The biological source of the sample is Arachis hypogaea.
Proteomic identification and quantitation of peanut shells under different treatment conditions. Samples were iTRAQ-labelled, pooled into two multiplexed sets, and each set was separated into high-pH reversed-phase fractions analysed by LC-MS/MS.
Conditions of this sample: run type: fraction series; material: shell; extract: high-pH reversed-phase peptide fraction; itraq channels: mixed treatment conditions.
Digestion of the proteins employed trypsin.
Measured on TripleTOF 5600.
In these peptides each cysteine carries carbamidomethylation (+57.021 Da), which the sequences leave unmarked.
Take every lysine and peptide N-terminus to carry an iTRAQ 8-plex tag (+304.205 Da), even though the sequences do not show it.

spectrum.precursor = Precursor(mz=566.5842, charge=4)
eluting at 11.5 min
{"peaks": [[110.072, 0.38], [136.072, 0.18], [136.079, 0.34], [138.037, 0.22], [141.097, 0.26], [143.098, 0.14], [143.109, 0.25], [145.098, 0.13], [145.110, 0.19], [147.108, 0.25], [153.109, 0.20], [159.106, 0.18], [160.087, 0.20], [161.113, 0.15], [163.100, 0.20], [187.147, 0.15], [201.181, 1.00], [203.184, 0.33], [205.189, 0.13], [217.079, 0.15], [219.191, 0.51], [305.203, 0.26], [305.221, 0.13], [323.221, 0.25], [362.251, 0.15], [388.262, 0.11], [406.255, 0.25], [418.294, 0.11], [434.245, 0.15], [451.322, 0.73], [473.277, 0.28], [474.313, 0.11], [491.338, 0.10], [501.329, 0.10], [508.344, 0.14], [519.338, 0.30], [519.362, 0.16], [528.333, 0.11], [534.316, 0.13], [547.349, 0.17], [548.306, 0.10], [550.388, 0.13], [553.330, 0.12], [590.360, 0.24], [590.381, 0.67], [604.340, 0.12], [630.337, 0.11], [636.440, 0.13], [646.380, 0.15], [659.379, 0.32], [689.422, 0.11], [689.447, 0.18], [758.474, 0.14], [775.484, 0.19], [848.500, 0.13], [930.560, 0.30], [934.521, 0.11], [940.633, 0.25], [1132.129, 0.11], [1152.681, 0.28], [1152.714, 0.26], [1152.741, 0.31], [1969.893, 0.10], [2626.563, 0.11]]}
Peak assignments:
m/z 406.26: b1
m/z 451.32: y1
m/z 491.34: a2
m/z 501.33: b2-H2O
m/z 519.34: b2
m/z 528.33: y4²⁺
m/z 590.38: b3
m/z 689.45: b4
m/z 758.47: b5-H2O
m/z 930.56: b7-H2O
m/z 940.63: y3
m/z 1152.71: y5
Proposed sequence: TLAVSATYPDGKK
Estimated confidence: 99%
Calculated mass: 2262.3352 Da; Mass error: -12.1 ppm; Matched intensity: 24%; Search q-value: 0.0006; Protein: Lectin (Ahy_B09g098987, A0A444XSL0); Protein positions: 200-212; Taxon: Arachis hypogaea; Neutral mass: 2262.308 Da; Stretches of unproven order: S5-Y8, G11-K12